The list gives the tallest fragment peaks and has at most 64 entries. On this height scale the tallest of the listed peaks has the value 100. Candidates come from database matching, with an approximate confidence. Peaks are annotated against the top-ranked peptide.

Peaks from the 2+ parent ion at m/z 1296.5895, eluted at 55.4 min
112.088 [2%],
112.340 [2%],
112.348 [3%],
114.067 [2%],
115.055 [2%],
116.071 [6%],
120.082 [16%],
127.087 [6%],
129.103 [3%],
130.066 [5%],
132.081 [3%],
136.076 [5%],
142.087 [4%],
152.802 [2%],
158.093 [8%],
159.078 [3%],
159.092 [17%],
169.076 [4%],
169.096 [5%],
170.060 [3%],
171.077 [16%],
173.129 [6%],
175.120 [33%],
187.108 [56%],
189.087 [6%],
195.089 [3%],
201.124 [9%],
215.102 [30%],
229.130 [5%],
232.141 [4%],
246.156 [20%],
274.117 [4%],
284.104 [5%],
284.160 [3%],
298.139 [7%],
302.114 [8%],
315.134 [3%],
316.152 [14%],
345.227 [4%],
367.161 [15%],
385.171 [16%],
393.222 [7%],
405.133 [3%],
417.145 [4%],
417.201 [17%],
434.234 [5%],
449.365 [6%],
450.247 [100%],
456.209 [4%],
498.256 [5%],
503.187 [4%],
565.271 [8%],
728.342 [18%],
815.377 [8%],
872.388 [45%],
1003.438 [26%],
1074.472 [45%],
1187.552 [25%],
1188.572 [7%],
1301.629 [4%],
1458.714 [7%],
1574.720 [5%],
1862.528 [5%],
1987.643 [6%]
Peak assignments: [(112.088, "R-NH3 immonium"), (120.082, "F immonium"), (136.076, "Y immonium"), (158.093, "y_1-NH3"), (159.078, "int(GT)"), (159.092, "W immonium"), (171.077, "int(TS-H2O)"), (173.129, "int(VT-CO)"), (175.120, "y_1"), (187.108, "a_2"), (189.087, "int(TS)"), (201.124, "int(VT)"), (215.102, "b_2"), (229.130, "y_2-NH3"), (246.156, "y_2"), (274.117, "int(DW-CO)"), (298.139, "b_3-H2O"), (302.114, "int(DW)"), (316.152, "b_3"), (385.171, "b_4-H2O"), (393.222, "y_3"), (417.201, "int(TSLD)"), (450.247, "y_4"), (498.256, "b_5-H2O"), (503.187, "int(DWNS)"), (565.271, "y_5"), (728.342, "y_6"), (815.377, "y_7"), (872.388, "y_8"), (1003.438, "y_9"), (1074.472, "y_10"), (1187.552, "y_11"), (1458.714, "y_14")]
Call: DVTSLDWNSDGTLLAMGSYDGFAR via the M+1 peak
Assignment confidence: probable, 90%
Formula: C112H167N29O40S | Theoretical neutral mass: 2590.1646 Da | Intensity explained: 81% | Cleavages seen: 14 of 23 | Taxon: Homo sapiens | Measured neutral mass: 2591.164 Da (M+1 peak) | Order not fixed by the main ion series: D1-V2, S4-D10, G11-L13

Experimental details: The sample analysed here came from Homo sapiens. Proteolytic enzyme: trypsin. MS2 fragmentation method: HCD.